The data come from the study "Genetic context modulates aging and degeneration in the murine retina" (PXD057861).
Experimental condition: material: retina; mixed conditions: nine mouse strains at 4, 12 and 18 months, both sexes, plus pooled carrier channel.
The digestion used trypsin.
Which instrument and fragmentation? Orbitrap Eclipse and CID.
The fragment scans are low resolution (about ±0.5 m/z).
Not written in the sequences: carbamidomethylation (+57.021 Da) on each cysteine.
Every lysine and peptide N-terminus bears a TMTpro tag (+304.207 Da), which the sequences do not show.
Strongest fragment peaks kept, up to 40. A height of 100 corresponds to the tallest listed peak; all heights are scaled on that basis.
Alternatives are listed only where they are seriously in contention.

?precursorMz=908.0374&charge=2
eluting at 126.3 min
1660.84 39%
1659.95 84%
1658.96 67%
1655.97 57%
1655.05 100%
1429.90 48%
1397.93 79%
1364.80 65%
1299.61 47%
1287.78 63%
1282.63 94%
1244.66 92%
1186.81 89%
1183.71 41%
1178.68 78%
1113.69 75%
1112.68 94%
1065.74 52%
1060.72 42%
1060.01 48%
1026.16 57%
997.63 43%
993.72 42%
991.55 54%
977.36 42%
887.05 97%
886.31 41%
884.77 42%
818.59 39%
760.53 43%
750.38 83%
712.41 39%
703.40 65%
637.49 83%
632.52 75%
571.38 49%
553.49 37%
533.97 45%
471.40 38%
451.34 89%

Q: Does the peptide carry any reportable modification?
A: Modifications to report: none.

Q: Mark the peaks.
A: y1 at 451.34 | y2 at 637.49 | y3 at 750.38 | y7 at 1112.68 | y8 at 1183.71 | y9 at 1282.63 | y10 at 1397.93 | b3 at 632.52 | b4 at 703.40 | b5 at 760.53 | b8 at 1065.74 | b9 at 1178.68 | b10 at 1364.80 | y7 13C at 1113.69

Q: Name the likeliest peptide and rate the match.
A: IDVAGFSALWK (0.99)

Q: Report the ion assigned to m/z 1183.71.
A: m/z 1183.71 represents y8, namely the last 8 residues (AGFSALWK), charge 1+.